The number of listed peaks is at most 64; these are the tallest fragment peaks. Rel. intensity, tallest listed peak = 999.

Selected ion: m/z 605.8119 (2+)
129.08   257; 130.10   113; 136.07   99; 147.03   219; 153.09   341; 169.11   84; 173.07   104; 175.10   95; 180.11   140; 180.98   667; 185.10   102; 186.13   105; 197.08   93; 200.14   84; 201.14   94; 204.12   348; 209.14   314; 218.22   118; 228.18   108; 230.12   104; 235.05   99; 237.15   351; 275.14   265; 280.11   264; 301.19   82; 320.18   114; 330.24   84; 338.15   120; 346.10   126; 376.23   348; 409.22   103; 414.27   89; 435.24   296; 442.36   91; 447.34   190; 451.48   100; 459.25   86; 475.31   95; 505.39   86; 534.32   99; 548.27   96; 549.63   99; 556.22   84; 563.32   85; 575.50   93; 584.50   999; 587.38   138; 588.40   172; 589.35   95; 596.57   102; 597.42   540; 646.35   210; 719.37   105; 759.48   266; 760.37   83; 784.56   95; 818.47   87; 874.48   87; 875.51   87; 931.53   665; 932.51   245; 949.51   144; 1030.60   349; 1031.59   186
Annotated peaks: 129.08 y1-H2O; 147.03 y1; 153.09 a1; 180.98 b1; 186.13 y2-H2O; 204.12 y2; 275.14 y3; 280.11 b2; 376.23 y4; 475.31 y5; 589.35 y6; 646.35 y7; 719.37 b7-NH3; 759.48 y8; 760.37 y8 isotope; 874.48 y9; 931.53 y10; 932.51 y10 isotope; 1030.60 y11; 1031.59 y11 isotope
Assignment: [Carbamyl]-HVGDLGNVTAGK
Certainty: 0.90
Formula: C50H83N17O18 | Calculated mass: 1209.6102 Da | Explained intensity: 44% | Cleavages seen: 11 of 11 | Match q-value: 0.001 | Source protein: Superoxide dismutase [Cu-Zn] (Sod1, P08228) | Position in protein: 81-92 | Species: Mus musculus | Residues whose order the peaks leave open: none

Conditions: The sample was obtained from Mus musculus. Sample details: strain: C57BL/6J; material: sciatic nerve myelin fraction (pooled nerves); extract: myelin isolated by sucrose gradient ultracentrifugation. Peptides were produced with trypsin as the protease. The mass spectrometer used was Orbitrap Fusion Lumos, with HCD as the fragmentation method. Fragments were measured at unit resolution, so match them within 0.5 m/z.